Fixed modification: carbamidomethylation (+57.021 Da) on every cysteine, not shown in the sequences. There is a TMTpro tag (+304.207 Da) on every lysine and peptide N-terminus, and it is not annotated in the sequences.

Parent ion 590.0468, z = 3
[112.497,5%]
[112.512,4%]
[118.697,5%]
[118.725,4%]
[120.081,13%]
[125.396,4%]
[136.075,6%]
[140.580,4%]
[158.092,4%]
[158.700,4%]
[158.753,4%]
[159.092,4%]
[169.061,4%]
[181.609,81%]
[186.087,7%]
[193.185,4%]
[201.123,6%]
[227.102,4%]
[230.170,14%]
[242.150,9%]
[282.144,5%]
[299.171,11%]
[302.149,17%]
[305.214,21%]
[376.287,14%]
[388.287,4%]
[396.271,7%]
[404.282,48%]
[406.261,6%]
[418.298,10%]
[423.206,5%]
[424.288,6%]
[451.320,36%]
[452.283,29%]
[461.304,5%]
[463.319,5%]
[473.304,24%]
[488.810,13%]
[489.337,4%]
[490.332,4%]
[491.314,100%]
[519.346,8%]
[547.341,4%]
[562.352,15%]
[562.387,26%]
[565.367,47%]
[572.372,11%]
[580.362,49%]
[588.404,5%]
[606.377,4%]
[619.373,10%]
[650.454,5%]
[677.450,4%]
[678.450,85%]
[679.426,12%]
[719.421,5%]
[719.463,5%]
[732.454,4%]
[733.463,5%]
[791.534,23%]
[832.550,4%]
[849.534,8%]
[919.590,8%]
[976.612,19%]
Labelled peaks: 451.320: y1+ +K; 580.362: y2+ +E; 679.426: y3+ +V; 849.534: y5+ +GL; 452.283: b1+ +F; 565.367: b2+ +L; 678.450: b3+ +L; 791.534: b4+ +L; 919.590: b5+ +Q; 976.612: b6+ +G; 562.352: y2-H2O+; 424.288: a1+; 650.454: a3+; 299.171: internal LQG; 120.081: imm. F; 305.214: cleaved tag
Sequences that fit:
#1 FLLLQGLVEK 99%
Elemental formula: C72[13C]14H144N14[15N]4O20; Monoisotopic mass: 1767.1155 Da; Matched intensity: 42%; Bond coverage: 9 of 9; Protein: U3 small nucleolar RNA-associated protein 15 homolog (UTP15, Q8TED0)

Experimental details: Species of origin: Homo sapiens. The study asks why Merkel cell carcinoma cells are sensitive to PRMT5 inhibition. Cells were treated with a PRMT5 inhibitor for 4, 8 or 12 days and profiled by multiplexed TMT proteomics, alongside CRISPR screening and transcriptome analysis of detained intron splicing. Conditions of this sample: material: Merkel cell carcinoma cells. The digest was prepared with trypsin. Acquired on Orbitrap Eclipse with HCD.